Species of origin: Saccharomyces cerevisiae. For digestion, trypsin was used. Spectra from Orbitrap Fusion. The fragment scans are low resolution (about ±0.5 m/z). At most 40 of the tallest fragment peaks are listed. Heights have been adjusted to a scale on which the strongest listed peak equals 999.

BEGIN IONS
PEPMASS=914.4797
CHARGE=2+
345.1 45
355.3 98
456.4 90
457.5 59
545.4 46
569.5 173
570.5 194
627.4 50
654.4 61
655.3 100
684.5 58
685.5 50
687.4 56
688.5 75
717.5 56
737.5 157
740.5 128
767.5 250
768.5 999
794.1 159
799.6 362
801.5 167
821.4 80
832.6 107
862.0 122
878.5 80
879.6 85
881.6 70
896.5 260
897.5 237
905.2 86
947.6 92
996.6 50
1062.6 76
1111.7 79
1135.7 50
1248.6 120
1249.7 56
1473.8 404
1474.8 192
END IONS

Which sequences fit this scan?
KLLPQWDDDQIESLK
Match confidence: high

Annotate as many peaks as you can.
355.3 (b3); 717.5 (y6); 737.5 (y12^2); 794.1 (y13^2); 832.6 (y7); 881.6 (b7); 947.6 (y8); 996.6 (b8); 1062.6 (y9); 1111.7 (b9); 1248.6 (y10); 1249.7 (y10 M+1); 1473.8 (y12); 1474.8 (y12 M+1)

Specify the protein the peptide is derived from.
Actin-like protein ARP9 (ARP9, Q05123), residues 200 to 214.

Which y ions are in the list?
y6, y7, y8, y9, y10, y12 and y13.

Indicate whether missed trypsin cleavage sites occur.
The enzyme failed to cut after K1, giving a count of 1.